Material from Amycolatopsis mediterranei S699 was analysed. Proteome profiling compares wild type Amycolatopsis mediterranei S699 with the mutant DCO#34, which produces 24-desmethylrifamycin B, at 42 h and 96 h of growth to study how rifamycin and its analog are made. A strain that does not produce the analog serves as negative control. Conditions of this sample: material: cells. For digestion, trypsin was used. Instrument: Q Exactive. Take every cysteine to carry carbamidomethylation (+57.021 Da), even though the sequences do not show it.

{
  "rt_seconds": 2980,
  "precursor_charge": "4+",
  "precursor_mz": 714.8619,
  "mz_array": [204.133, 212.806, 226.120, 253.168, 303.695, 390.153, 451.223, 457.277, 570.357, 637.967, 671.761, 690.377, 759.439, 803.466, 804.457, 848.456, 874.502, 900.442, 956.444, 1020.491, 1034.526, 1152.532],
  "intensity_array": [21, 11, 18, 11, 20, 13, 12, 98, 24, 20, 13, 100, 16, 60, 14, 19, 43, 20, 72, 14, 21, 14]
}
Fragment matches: 204.133 y2, 226.120 internal APG, 457.277 y5, 570.357 y6, 637.967 y17^3, 690.377 b6, 803.466 b7, 848.456 y8, 874.502 b8, 956.444 y17^2, 1034.526 y9
Assignment: KLVAYDIAAPGDENEHVWYDLPGVGK (fairly high, 90%)
Precursor error: +1.9 ppm; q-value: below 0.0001; Protein's organism: Amycolatopsis mediterranei